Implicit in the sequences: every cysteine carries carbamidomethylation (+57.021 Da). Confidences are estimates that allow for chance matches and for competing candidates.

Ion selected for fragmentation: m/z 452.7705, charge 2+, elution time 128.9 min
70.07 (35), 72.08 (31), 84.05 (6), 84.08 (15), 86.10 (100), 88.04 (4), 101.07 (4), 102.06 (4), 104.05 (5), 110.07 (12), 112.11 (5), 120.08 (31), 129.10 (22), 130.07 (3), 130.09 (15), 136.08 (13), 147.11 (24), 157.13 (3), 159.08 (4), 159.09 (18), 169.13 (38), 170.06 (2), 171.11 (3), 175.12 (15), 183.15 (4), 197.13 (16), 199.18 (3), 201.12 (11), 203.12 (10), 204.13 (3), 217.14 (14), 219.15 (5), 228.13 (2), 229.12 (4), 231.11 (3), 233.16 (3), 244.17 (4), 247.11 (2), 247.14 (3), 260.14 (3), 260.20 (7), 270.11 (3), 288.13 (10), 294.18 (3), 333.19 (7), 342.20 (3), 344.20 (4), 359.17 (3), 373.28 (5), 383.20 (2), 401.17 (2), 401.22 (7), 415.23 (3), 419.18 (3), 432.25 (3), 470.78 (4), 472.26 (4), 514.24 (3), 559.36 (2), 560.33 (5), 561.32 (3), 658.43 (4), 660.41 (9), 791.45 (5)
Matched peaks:
147.11  y1 +K
260.20  y2 +L
373.28  y3 +L
559.36  y4 +W
660.41  y5 +T
791.45  y6 +M
129.10  y1-H2O
130.09  y1-NH3
217.14  a2
401.22  int. TWL
84.08  imm(K-NH3)
86.10  imm(L/I)
104.05  imm(M)
159.09  imm(W)
ID: LMTWLLK
Probability: 99%
Monoisotopic mass: 903.5252 Da; Precursor mass error: +1.4 ppm; Bonds covered: 6 of 6; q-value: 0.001; Species: Caenorhabditis elegans; Measured neutral mass: 903.526 Da

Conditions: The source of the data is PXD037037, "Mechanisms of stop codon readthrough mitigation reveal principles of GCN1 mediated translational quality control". Species in the dataset: Caenorhabditis elegans and Homo sapiens. Proteins were proteolysed with trypsin. Which instrument and fragmentation? Q Exactive HF and HCD.